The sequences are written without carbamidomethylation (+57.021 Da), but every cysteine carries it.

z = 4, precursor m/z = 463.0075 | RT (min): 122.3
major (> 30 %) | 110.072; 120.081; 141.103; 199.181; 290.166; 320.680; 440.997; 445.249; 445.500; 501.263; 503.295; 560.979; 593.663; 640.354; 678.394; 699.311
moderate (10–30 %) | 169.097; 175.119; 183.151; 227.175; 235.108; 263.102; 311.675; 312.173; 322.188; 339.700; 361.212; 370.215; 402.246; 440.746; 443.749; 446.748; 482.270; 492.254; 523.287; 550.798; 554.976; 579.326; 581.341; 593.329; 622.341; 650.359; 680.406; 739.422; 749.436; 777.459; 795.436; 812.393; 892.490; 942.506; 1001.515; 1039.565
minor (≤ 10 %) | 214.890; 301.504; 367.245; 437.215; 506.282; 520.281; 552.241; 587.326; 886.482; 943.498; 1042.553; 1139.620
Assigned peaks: {"y1 +R": 175.12, "y3 +NL": 402.25, "y4 +T": 503.30, "y5 +H": 640.35, "y5^2": 320.68, "y6 +V": 739.42, "y6^2": 370.22, "y7^2 +F": 443.75, "y8 +N(+0.98)": 1001.52, "y8^2": 501.26, "y9^2 +V": 550.80, "y13^3": 523.29, "y14^3 +I": 560.98, "y15^3 +P": 593.33, "y15^4": 445.25, "b2 +AP": 169.10, "b6": 650.36, "b7 +V": 749.44, "b9^2 +VN(+0.98)": 482.27, "y5-H2O": 622.34, "y5-H2O^2": 311.68, "y6-H2O^2": 361.21, "y8-H2O^2": 492.25, "a2": 141.10, "N(+0.98)F-CO internal": 235.11, "N(+0.98)F internal": 263.10, "PIR internal": 367.25, "PIRPD internal": 579.33, "PIRPDV internal": 678.39, "Imm-H": 110.07, "Imm-F": 120.08, "y15^4 isotope": 445.50, "y15^3 isotope": 593.66}
Proposed peptide: APIRPDVVN(+0.98)FVHTNLR
Estimated confidence: 99%
Runners-up: none found
Mods: deamidation on N9
Molecular formula: C83H133N25O23
Theoretical neutral mass: 1848.0006 Da
Matched intensity: 67%
Neutral mass: 1848.001 Da
Residues whose order the peaks leave open: R4-D6, N14-L15

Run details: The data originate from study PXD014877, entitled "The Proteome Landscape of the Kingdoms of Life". Sample conditions: organism: Gallus gallus; fraction: high-pH fraction 7. The sample was digested using trypsin. Instrument = Q Exactive; fragmentation = HCD.